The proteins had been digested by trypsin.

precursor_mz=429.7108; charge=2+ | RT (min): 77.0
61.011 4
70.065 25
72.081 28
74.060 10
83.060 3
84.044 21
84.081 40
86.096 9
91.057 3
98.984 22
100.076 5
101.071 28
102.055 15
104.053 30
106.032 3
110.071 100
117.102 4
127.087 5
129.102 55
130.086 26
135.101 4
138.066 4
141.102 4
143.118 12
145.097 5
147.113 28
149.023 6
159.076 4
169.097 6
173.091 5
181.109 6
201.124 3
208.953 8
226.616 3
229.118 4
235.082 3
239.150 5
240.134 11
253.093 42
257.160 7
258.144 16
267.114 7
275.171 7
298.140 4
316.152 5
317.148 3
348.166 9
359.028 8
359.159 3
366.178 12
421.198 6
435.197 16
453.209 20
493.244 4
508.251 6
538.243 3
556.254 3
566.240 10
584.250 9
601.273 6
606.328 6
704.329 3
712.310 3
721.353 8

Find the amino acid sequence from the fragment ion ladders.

For precursor m/z 429.7108 and charge 2+: neutral mass 857.407 Da.

In the y series, reading runs from the C-terminus and begins at water plus a proton (19.018):
y1 147.113: +128.095 = K
y2 275.171: +128.058 = Q
y4 493.244: +218.073 = possibly A + M(+15.99), or M + S (order not shown)
y5 606.328: +113.084 = L/I
y6 721.353: +115.025 = D
From the last y ion up to MH+: 137.06 = H

b series, N-terminal residue first, counted from a proton (1.007):
b2 253.093: +252.086 = possibly D + H (order not shown)
b3 366.178: +113.085 = L/I
b4 453.209: +87.031 = S
b5 584.250: +131.041 = M
b6 712.310: +128.060 = Q
From: last b ion; to: whole peptide (MH+ - H2O); difference: 128.09 = K

Peptide match HDLSMQK; calc. mass 857.407 Da. Telling L from I takes more than these masses.

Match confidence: 99%
Peak labels: imm Q-NH3 84.044; imm K-NH3 84.081; imm L/I 86.096; imm Q 101.071; imm M 104.053; imm H 110.071; y1-H2O 129.102; y1-NH3 130.086; y1 147.113; int LS 201.124; int DL 229.118; b2-H2O 235.082; b2 253.093; y2-H2O 257.160; y2-NH3 258.144; y2 275.171; int DLS-H2O 298.140; int DLS 316.152; b3-H2O 348.166; b3 366.178; parent-NH3^2 421.198; b4-H2O 435.197; b4 453.209; y4 493.244; a5 556.254; b5-H2O 566.240; b5 584.250; y5 606.328; y6-NH3 704.329; b6 712.310; y6 721.353